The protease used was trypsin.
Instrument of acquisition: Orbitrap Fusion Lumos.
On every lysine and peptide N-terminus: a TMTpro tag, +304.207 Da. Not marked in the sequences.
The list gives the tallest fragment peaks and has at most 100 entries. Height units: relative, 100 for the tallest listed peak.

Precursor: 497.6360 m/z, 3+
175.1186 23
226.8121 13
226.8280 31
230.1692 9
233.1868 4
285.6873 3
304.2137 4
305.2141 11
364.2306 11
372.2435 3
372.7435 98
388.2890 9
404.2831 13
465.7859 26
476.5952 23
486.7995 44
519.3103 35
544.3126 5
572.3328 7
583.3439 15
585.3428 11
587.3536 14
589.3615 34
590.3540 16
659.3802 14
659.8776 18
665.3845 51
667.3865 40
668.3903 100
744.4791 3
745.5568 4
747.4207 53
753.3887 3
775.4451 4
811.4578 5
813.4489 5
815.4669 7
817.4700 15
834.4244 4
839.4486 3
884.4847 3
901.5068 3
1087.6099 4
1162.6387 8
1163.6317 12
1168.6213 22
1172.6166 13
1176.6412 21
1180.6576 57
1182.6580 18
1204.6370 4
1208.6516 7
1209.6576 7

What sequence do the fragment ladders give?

The 3+ precursor ion, m/z 497.6360, has neutral mass 1489.886 Da.

y series | from C-terminus | start H2O + H+ (19.018):
y1 175.1186: +156.1008 = R
y3 744.4791: +569.3605 = possibly H + K(+304.21)
y 1087.6099: +343.1308 = a stretch that the mass alone does not identify
Last y ion to MH+: 403.28 = V with the terminal +304.21

Here is the b series, read from the N-terminus and starting from a proton (1.007):
b1 404.2831: +403.2758 = V with the terminal +304.21
b2 519.3103: +115.0272 = D
b4 747.4207: +228.1104 = possibly D + L/I, or E + V, or M + P
b5 884.4847: +137.0640 = H
Subtracting water and the last b ion from MH+: 588.40 = possibly K(+304.21) + R

Given the precursor mass, the b ion at 884.4847 and the y ion at 175.1186 break bonds that are 432.30 apart: K(+304.21)

These steps get as far as VD(228.1104 Da)HKR, leaving the gaps open.

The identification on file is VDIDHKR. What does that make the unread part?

228.1104 = ID (calculated 228.111)
The whole peptide comes to 1489.886 Da, against 1489.886 measured.

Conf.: fairly confident
Peak annotations:
* 175.1186 = y1
* 304.2137 = y2^2
* 305.2141 = tag ion
* 364.2306 = y3-NH3^2
* 372.7435 = y3^2
* 404.2831 = b1
* 486.7995 = y5^2
* 519.3103 = b2
* 544.3126 = y6^2
* 744.4791 = y3
* 747.4207 = b4
* 884.4847 = b5
* 1087.6099 = y6